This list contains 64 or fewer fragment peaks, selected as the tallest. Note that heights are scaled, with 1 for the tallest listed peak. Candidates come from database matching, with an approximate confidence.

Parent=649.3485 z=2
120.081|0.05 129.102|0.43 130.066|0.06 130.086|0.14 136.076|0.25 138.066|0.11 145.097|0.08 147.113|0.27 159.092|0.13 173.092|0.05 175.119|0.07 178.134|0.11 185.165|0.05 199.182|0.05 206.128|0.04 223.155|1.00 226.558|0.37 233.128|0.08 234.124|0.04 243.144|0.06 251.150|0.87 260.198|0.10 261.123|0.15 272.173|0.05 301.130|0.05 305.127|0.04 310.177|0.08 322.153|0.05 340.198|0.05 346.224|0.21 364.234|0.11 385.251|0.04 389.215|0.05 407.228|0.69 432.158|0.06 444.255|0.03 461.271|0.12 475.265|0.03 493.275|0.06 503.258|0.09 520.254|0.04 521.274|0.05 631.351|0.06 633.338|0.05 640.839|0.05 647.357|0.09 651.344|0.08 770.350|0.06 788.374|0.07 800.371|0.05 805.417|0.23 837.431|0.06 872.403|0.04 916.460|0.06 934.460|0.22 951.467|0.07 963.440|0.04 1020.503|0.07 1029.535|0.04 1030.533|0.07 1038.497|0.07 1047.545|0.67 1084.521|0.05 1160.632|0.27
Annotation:
y1-18	129.102
y1-17	130.086
y1	147.113
imm. W	159.092
a2	223.155
b2	251.150
y2	260.198
int WN	301.130
b3-18	346.224
b3	364.234
y4	461.271
b4-18	475.265
b4	493.275
b6-18	633.338
p-17^2	640.839
y5	647.357
b6	651.344
y7	805.417
b7	837.431
y8	934.460
b8	951.467
y9-18	1029.535
b9	1038.497
y9	1047.545
y10	1160.632
Possible identities:
  HLLEGTWNSLK, secure
Chemical formula: C59H92N16O17
Precursor mass error: -0.1 ppm
Cleavages seen: 9 of 10
Precursor neutral mass: 1296.682 Da
Stretches of unproven order: G5-T6

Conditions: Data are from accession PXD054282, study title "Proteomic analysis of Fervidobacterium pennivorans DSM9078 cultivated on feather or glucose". Source species: Fervidobacterium pennivorans DSM 9078. Sample details: strain: DSM 9078; genome: CP003260. Digested with trypsin. The instrument was Orbitrap Exploris 480.